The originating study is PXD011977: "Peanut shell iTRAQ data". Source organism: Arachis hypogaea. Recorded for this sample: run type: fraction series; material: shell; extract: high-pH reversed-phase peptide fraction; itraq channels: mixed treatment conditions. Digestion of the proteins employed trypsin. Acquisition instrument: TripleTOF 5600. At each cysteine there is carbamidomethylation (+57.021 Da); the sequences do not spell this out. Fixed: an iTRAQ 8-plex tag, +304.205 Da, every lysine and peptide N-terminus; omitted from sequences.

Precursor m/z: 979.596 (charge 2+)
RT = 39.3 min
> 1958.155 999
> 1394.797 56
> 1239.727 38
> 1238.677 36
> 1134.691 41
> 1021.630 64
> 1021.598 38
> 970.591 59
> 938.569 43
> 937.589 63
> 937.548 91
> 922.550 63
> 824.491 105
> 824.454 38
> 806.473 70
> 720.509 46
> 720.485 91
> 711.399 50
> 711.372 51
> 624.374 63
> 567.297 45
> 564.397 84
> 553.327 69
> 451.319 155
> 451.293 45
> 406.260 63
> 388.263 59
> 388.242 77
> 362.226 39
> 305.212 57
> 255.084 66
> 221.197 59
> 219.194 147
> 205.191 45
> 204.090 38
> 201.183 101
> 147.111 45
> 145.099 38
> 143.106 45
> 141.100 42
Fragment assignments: 305.212 cleaved tag | 406.260 b1 | 451.319 y1 | 553.327 b2 | 564.397 y2 | 624.374 b3 | 711.399 b4 | 720.485 y4 | 806.473 b5-H2O | 824.491 b5 | 922.550 y6 | 937.548 b6 | 970.591 prec-H2O++ | 1021.630 y7 | 1134.691 y8 | 1238.677 b9 | 1394.797 b11
Suggested sequence: TFASLIVSN[+0.9840]GVIK, probability 0.98
Chemical formula: C76[13C]14H152N20[15N]2O25 | Bond coverage: 10 of 12 | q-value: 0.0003